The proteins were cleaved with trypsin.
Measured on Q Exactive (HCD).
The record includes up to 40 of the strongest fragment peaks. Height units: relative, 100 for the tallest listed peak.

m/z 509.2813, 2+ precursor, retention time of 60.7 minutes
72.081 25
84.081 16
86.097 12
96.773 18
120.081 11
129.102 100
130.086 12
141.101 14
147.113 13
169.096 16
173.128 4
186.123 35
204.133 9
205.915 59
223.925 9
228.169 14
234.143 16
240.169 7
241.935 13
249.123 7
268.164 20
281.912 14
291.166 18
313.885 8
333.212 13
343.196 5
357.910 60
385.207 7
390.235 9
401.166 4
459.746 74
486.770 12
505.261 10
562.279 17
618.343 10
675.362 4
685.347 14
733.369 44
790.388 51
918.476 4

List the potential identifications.
VKDLGD(+57.02)VSK
Match probability: 90%

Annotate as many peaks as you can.
72.081 is immonium V, 84.081 is immonium K-NH3, 86.097 is immonium L/I, 129.102 is y1-H2O, 130.086 is y1-NH3, 147.113 is y1, 228.169 is b2, 234.143 is y2, 333.212 is y3, 343.196 is b3, 459.746 is y8^2, 505.261 is y4, 562.279 is y5, 675.362 is y6, 685.347 is b6, 790.388 is y7, 918.476 is y8

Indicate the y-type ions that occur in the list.
y1, y2, y3, y4, y5, y6, y7 and y8.

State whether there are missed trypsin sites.
1, namely after K2.